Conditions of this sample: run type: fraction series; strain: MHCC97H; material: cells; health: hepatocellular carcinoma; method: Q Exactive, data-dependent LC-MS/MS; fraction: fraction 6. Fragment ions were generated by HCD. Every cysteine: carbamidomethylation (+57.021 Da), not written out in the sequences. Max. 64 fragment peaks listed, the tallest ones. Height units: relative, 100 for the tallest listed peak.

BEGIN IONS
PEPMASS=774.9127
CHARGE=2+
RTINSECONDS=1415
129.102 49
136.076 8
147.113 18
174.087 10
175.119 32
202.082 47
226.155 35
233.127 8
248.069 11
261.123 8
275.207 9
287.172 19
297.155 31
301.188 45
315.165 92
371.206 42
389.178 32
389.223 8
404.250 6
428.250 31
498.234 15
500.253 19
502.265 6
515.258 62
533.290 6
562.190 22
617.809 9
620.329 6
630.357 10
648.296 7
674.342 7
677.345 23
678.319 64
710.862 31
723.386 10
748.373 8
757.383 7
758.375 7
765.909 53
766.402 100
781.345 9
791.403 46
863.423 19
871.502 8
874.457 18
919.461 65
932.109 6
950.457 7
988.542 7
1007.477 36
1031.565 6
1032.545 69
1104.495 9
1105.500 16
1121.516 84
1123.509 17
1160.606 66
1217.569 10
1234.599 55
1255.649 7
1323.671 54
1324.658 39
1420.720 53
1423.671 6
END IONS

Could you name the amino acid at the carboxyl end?
Arginine, symbol R.

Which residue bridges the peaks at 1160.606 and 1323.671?
The distance between the peaks is 163.065, which fits the residue mass of tyrosine (Y), 163.063.

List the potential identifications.
- KPYQLQIYPNER - 99%

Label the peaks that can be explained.
mz,ion
136.076,immonium Y
175.119,y1
226.155,b2
233.127,int(PY-CO)
261.123,int(PY)
371.206,b3-H2O
389.178,int(PYQ)
498.234,y4-NH3
500.253,b4-NH3
502.265,int(PYQL)
515.258,y4
630.357,b5
678.319,y5
710.862,y11²⁺
765.909,precursor-H2O²⁺
766.402,precursor-NH3²⁺
791.403,y6
871.502,b7
919.461,y7
1032.545,y8
1160.606,y9
1323.671,y10
1420.720,y11

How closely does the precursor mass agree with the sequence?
+0.8 ppm, based on a calculated m/z of 774.9121.

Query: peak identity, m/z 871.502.
The peak at m/z 871.502 is b7: the first 7 residues (KPYQLQI), charge 1+.